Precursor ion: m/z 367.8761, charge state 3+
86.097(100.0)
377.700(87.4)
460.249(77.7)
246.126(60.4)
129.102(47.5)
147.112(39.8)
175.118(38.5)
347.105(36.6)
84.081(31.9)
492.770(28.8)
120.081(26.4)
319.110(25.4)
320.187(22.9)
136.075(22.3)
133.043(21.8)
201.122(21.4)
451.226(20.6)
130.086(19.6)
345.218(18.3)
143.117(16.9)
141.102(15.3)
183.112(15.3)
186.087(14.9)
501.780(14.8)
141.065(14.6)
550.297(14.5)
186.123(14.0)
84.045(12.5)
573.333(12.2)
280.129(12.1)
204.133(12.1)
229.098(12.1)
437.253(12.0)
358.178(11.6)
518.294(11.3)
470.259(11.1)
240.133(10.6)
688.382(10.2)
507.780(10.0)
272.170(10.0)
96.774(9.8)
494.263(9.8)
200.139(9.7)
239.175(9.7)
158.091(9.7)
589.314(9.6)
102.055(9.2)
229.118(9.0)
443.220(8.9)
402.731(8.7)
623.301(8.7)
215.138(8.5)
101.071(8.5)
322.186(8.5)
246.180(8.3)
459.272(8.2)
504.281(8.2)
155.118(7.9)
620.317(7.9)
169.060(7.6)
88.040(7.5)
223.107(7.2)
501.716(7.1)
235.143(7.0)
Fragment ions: y1-H2O = 129.102, y1 = 147.112, Imm-K-NH3 = 84.081, y8-H2O^2 = 492.770, a2 = 201.122, y1-NH3 = 130.086, y8^2 = 501.780, Imm-E-H2O = 84.045, y7^2 = 437.253, y6 = 688.382, y5 = 589.314, Imm-E = 102.055, b2 = 229.118, y2 = 246.180, Imm-D = 88.040
Possible identities:
#1 VEK(+57.02)VEDVVK - possible
Observed mass: 1100.606 Da

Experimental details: The sample: organism: Synechococcus; treatment: cyanophage infection. The protease here was trypsin. Acquisition: HCD on Q Exactive.